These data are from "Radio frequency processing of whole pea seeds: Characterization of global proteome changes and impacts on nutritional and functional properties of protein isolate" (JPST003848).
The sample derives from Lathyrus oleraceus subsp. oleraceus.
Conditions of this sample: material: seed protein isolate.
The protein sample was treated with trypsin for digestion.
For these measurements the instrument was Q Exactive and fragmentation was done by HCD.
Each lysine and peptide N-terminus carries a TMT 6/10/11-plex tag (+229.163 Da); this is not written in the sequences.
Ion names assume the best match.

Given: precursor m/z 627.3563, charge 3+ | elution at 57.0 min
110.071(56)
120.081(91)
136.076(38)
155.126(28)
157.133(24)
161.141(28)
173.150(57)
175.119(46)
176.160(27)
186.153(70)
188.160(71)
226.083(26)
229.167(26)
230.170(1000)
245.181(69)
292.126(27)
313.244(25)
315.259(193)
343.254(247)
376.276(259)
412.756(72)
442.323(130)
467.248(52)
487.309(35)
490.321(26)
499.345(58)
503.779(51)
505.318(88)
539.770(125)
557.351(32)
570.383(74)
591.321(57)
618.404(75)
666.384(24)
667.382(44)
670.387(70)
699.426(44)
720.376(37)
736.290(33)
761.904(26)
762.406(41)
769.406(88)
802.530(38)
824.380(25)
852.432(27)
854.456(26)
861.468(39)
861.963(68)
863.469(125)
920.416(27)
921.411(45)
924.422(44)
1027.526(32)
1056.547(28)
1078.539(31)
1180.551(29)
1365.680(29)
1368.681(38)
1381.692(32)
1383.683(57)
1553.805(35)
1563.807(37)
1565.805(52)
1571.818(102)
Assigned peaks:
| m/z | ion |
|---|---|
| 376.276 | y1 |
| 505.318 | y2 |
| 618.404 | y3 |
| 802.530 | y5 |
| 591.321 | y8²⁺ |
| 769.406 | y12²⁺ |
| 343.254 | b1 |
| 442.323 | b2 |
| 499.345 | b3 |
| 570.383 | b4 |
| 699.426 | b5 |
| 1078.539 | b8 |
| 487.309 | y2-H2O |
| 315.259 | a1 |
| 230.170 | intact tag |
Top hit: IVGAENQDAILEK with a sodium ion in place of a proton (+21.982 Da) (unlocalised) - 0.90
Source protein: Seed biotin-containing protein SBP65 (KIW84_057599, A0A9D4X1H4)
Location: 167-179
Protein's organism: Pisum sativum
Measured neutral mass: 1879.047 Da